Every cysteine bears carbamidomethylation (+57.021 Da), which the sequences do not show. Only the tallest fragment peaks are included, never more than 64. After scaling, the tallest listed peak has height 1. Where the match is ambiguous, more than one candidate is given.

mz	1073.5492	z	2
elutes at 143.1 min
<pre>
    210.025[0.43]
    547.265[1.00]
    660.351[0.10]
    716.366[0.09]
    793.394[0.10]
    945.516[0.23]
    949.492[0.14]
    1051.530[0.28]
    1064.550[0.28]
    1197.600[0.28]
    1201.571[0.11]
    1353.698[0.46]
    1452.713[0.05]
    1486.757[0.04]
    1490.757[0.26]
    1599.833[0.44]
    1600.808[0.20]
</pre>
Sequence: TPALCLHGVHDSVVIPSMGR (confidence 90%)
PTMs: only the fixed ones
Precursor mass error: +0.7 ppm
Matched intensity: 77%
Backbone bonds with an ion: 6 of 19
Protein match: Carboxylesterase 2 (estB, Q88NB6)
Order taken from the database: T1-L6, G8-V9, H10-D11, S12-V14, P16-R20
Fragment annotation: 547.265 y_5 | 660.351 y_6 | 793.394 b_7 | 945.516 y_9 | 949.492 b_9 | 1064.550 parent-H2O 2+ | 1197.600 y_11 | 1201.571 b_11 | 1353.698 y_13 | 1486.757 b_14 | 1490.757 y_14 | 1599.833 b_15

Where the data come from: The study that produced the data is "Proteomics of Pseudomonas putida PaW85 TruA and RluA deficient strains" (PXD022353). Organism: Pseudomonas putida KT2440. Experimental condition: strain: PaW85 (KT2440 isogenic); material: whole cells; genotype: wild type; medium: M9 glucose + casamino acids; time: mid-log phase. enzyme=trypsin. MS/MS acquired on LTQ Orbitrap XL.